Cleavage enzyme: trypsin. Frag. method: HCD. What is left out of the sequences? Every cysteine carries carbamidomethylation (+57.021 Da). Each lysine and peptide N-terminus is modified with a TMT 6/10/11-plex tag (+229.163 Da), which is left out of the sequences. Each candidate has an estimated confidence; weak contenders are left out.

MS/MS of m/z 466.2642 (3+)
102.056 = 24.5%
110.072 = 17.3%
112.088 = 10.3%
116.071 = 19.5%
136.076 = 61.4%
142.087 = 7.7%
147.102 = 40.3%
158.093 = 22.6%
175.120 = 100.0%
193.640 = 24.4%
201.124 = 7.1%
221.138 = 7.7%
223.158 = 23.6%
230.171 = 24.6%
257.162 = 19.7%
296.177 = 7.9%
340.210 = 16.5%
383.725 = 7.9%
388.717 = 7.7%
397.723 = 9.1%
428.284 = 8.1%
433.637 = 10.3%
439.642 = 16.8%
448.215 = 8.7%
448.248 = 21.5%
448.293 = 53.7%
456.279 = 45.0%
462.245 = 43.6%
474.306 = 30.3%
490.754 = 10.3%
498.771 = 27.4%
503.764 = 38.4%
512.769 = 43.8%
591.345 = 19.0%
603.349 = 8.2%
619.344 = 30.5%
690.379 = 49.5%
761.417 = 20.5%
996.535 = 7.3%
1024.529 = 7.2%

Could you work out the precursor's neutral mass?
1395.771 Da; that is (m/z − 1.00728) times 3.

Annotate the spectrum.
y1 175.120
y4 474.306
y5 603.349
y6 690.379
y7 761.417
b1²⁺ 193.640
b5²⁺ 397.723
b6²⁺ 462.245
b7 1024.529
b7²⁺ 512.769
y1-NH3 158.093
y2-NH3 257.162
b2-NH3 456.279
b3-NH3 619.344
b5-H2O²⁺ 388.717
b7-H2O²⁺ 503.764
a7 996.535
int. TV 201.124
Imm-E 102.056
Imm-R-NH3 112.088
Imm-Y 136.076
intact tag 230.171

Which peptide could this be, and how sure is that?
RSYASETVVR
Certainty: 99%
Other contenders: none close

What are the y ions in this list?
y1, y4, y5, y6 and y7.

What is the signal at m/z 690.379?
For m/z 690.379, the assignment is y6: the last 6 residues (SETVVR), charge 1+.

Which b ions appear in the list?
b1, b5, b6 and b7.

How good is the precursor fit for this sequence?
That is an error of +2.5 ppm, since the calculated m/z is 466.2630.